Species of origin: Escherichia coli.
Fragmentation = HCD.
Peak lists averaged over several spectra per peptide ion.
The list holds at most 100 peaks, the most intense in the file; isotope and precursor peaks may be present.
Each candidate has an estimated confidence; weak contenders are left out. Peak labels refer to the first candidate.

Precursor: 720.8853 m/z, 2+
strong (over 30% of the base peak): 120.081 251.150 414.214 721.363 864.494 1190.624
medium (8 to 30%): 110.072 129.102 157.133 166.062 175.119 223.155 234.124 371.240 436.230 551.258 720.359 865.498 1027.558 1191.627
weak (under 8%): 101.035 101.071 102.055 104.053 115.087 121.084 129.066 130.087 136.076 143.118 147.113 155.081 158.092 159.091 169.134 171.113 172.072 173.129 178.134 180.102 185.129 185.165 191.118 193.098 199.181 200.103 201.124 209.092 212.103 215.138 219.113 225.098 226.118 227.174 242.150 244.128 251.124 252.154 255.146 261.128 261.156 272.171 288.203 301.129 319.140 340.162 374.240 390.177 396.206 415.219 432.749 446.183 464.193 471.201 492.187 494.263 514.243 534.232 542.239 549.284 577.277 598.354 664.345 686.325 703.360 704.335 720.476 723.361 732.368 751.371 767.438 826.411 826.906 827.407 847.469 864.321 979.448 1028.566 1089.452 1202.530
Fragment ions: 175.12 y1, 272.17 y2, 371.24 y3, 767.44 y7, 864.49 y8, 432.75 y8²⁺, 1027.56 y9, 1190.62 y10, 664.35 y11²⁺, 251.15 b2, 414.21 b3, 577.28 b4, 158.09 y1-NH3, 255.15 y2-NH3, 847.47 y8-NH3, 396.21 b3-H2O, 223.16 a2, 549.28 a4, 157.13 int(IA-CO), 185.13 int(IA), 261.13 int(YP), 301.13 int(HY), 464.19 int(HYY), 494.26 int(PPIAD), 110.07 imm(H), 136.08 imm(Y), 252.15 b2 isotope, 415.22 b3 isotope, 865.50 y8 isotope, 1028.57 y9 isotope, 1191.63 y10 isotope
Interpretation: LHYYPPIADVPR - 99%
Modifications: none | Intensity explained: 51% | Bond coverage: 8 of 11 | Protein: Ribosomal large subunit pseudouridine synthase D (rluD, P33643) | Residues: 120-131 | Residues whose order the peaks leave open: P6-D9